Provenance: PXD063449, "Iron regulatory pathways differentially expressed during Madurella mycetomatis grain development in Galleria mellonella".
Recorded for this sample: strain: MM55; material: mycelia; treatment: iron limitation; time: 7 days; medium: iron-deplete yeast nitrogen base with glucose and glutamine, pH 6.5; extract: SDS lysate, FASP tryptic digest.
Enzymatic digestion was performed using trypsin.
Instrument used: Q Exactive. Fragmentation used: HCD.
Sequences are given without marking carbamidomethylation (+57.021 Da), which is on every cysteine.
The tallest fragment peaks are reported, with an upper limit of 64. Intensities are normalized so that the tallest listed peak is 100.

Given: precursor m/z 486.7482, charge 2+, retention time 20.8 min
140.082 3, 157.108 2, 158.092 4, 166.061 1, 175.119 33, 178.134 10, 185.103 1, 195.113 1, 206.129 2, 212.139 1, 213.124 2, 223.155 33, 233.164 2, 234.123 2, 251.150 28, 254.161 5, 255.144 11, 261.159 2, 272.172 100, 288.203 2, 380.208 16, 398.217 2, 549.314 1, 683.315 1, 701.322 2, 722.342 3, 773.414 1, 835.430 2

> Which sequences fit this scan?
- HLFTSDPR (confidence 99%)

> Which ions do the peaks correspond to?
mz,ion
175.119,y1
272.172,y2
722.342,y6
835.430,y7
251.150,b2
398.217,b3
701.322,b6
157.108,y1-H2O
158.092,y1-NH3
254.161,y2-H2O
255.144,y2-NH3
380.208,b3-H2O
683.315,b6-H2O
223.155,a2
233.164,internal-LF-CO
261.159,internal-LF

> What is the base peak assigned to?
The peak at m/z 272.172 is assigned to y2, which represents the last 2 residues (PR), charge 1+.

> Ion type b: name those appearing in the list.
b2, b3 and b6.